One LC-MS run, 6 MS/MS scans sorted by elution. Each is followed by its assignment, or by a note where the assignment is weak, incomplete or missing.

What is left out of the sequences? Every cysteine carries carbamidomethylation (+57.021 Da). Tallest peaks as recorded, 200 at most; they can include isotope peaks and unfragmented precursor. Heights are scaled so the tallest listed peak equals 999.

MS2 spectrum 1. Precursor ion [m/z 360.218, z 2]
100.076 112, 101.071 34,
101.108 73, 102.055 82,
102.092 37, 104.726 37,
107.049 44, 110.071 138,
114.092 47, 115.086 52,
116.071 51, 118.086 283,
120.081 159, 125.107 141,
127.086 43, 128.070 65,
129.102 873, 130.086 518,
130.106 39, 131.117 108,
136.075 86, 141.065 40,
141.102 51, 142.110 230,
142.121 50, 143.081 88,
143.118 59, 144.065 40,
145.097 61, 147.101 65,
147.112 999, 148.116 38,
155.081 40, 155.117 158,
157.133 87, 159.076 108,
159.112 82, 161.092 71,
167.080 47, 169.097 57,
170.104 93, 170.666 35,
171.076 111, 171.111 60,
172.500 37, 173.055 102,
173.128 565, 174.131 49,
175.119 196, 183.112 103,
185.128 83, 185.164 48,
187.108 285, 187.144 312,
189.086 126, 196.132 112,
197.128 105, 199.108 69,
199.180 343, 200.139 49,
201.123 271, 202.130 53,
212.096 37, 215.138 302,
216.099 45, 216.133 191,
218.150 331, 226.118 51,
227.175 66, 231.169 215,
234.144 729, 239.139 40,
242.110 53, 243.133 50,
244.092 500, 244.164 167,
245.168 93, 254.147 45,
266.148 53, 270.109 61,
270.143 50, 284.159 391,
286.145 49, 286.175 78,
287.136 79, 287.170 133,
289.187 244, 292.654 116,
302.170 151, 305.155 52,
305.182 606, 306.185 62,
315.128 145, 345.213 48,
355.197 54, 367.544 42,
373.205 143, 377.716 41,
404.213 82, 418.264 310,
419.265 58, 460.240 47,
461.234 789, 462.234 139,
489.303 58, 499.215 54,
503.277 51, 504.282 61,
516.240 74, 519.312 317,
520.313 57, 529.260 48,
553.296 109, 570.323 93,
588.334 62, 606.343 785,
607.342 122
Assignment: LSTLASK, very likely
Chemical formula: C31H58N8O11; Source protein: Protein CIP2A (CIP2A, Q8TCG1); Taxon: Homo sapiens; Observed mass: 718.421 Da
Labelled peaks: 147.112 is y_1 +K | 234.144 is y_2 +S | 305.182 is y_3 +A | 418.264 is y_4 +L | 519.312 is y_5 +T | 606.343 is y_6 +S | 201.123 is b_2 +LS | 302.170 is b_3 +T | 129.102 is y_1-H2O | 130.086 is y_1-NH3 | 216.133 is y_2-H2O | 287.170 is y_3-H2O | 588.334 is y_6-H2O | 183.112 is b_2-H2O | 284.159 is b_3-H2O | 173.128 is a_2 | 286.175 is int. TLA | 373.205 is int. STLA | 101.108 is immonium K | 130.106 is y_1-H2O iso1 | 148.116 is y_1 iso1 | 174.131 is a_2 iso1 | 306.185 is y_3 iso1 | 419.265 is y_4 iso1 | 520.313 is y_5 iso1 | 607.342 is y_6 iso1

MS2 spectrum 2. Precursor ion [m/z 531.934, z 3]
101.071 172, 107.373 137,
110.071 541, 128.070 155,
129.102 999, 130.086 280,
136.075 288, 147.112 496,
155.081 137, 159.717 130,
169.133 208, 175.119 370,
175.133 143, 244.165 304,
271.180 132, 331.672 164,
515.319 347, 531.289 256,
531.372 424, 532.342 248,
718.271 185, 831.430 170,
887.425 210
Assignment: unassigned
Observed mass: 1592.780 Da

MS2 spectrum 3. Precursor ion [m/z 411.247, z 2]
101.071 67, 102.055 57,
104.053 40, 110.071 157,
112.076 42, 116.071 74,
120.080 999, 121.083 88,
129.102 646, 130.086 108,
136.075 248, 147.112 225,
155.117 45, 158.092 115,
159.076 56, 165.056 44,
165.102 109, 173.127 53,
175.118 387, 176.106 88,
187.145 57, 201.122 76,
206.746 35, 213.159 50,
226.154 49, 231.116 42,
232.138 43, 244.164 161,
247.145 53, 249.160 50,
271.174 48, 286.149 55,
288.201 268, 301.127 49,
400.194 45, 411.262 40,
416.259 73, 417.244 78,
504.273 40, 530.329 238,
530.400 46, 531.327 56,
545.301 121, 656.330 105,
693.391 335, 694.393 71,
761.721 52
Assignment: no confident match
Observed mass: 820.479 Da

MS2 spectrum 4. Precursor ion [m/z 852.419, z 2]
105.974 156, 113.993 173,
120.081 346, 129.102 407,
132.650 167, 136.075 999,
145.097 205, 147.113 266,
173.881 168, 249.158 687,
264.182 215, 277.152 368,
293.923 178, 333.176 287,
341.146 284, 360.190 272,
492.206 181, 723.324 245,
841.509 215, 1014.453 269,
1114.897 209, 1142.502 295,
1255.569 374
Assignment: no confident match
Observed mass: 1702.823 Da

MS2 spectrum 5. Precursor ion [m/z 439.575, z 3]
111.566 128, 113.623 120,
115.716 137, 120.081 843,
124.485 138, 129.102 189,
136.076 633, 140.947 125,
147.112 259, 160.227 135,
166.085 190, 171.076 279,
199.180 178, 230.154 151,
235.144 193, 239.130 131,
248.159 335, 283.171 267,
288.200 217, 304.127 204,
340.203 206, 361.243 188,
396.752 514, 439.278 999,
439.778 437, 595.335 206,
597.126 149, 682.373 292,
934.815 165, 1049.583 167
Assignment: VYSTALSSFLTK, very likely
Chemical formula: C61H97N13O19; Source protein: Myb-binding protein 1A (MYBBP1A, Q9BQG0); Taxon: Homo sapiens; Observed mass: 1315.703 Da
Labelled peaks: 147.112 is y_1 +K | 248.159 is y_2 +T | 361.243 is y_3 +L | 682.373 is y_6 +SSF | 129.102 is y_1-H2O | 235.144 is a_2 | 120.081 is immonium F | 136.076 is immonium Y

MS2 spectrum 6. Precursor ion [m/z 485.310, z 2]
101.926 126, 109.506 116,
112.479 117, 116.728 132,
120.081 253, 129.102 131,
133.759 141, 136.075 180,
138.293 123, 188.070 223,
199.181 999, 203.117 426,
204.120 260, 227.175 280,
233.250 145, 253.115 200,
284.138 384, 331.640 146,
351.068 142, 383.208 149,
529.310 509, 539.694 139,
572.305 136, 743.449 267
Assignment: LLLTPWVK, long shot
Observed mass: 968.605 Da
Labelled peaks: 529.310 is y_4 | 743.449 is y_6 +LT | 227.175 is b_2 +LL | 129.102 is y_1-H2O | 199.181 is a_2 | 383.208 is int. PWV

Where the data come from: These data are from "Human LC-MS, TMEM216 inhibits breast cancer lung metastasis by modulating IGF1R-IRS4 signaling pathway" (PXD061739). The sample was obtained from Homo sapiens. The study examines how TMEM216 restrains breast cancer lung metastasis through IGF1R-IRS4 signaling. To find TMEM216-associated proteins, Flag-tagged TMEM216 was expressed in 293FT cells, affinity-purified, and the eluate was resolved by SDS-PAGE and analyzed by mass spectrometry. Only a single run is deposited. Sample conditions: strain: 293FT; material: cells; genotype: Flag-TMEM216 expression; treatment: Flag pull-down, bait TMEM216; extract: anti-Flag affinity eluate, SDS-PAGE gel band. Digestion protease: trypsin. Tandem mass spectra were obtained on Q Exactive by means of HCD fragmentation.